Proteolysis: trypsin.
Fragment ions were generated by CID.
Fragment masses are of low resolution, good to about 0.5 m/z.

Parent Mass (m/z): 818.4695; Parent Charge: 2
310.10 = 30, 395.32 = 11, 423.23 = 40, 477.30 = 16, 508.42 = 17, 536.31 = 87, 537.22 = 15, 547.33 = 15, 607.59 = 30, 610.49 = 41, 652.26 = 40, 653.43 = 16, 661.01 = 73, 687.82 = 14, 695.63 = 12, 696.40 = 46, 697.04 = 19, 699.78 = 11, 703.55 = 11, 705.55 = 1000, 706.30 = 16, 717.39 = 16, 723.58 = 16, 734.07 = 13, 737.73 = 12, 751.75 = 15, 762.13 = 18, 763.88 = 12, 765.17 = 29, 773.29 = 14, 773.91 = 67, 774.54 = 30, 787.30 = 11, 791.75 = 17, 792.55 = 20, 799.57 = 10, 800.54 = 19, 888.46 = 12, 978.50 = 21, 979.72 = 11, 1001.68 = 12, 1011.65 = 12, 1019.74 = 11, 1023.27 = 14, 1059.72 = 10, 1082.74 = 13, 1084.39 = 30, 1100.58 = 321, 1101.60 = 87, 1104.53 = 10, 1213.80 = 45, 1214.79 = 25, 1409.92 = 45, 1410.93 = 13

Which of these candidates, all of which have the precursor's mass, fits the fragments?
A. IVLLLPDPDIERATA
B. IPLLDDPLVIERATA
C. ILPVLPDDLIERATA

Answer: C, ILPVLPDDLIERATA.

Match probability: 0.99
Identified fragments: y(10) 1100.58, y(11) 1213.80, y(11)(2+) 607.59, y(13) 1409.92, y(13)(2+) 705.55, b(4) 423.23, b(5) 536.31, y(13)-18(2+) 696.40, b(5) 13C 537.22, y(10) 13C 1101.60, y(11) 13C 1214.79, y(13) 13C 1410.93